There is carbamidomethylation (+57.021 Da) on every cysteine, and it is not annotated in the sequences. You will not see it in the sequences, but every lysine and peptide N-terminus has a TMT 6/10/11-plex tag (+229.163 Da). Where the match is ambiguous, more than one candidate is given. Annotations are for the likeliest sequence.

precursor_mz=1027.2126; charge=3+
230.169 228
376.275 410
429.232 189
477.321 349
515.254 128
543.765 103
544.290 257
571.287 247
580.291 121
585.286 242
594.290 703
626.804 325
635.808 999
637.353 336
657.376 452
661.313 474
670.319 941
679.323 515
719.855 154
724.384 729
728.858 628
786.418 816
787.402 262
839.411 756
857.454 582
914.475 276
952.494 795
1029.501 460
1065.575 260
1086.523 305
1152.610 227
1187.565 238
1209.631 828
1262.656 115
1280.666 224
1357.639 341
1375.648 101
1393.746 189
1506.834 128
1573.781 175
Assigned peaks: 376.28 = y1+ +K, 477.32 = y2+ +T, 637.35 = y3+ +C, 724.38 = y4+ +S, 839.41 = y5+ +D, 952.49 = y6+ +L, 1065.58 = y7+ +L, 1152.61 = y8+ +S, 1209.63 = y9+ +G, 1280.67 = y10+ +A, 1393.75 = y11+ +I, 1506.83 = y12+ +I, 544.29 = b3+ +AQD, 657.38 = b4+ +I, 786.42 = b5+ +E, 857.45 = b6+ +A, 914.48 = b7+ +G, 1029.50 = b8+ +D, 1086.52 = b9+ +G, 1187.57 = b10+ +T, 1375.65 = b12+ +TS, 1573.78 = b14+ +VV, 1262.66 = y10-H2O+, 1357.64 = b12-H2O+, 429.23 = int SLLD, 230.17 = tag ion
Assignment: AQDIEAGDGTTSVVIIAGSLLDSCTK
Confidence in the match: 0.99
Molecular formula: C125[13C]8H225N31[15N]2O47S
Calculated mass: 3078.6160 Da
Precursor mass error: -0.0 ppm
Explained intensity: 63%
Source protein: T-complex protein 1 subunit delta (CCT4, A0ABI7VRY6)
Position in protein: 186-211

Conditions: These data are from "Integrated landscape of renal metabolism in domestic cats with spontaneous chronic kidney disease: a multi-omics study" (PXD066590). Origin (species): Felis catus. Recorded for this sample: material: kidney cortex. Enzyme used for proteolysis: trypsin. Data were collected on Orbitrap Fusion Lumos.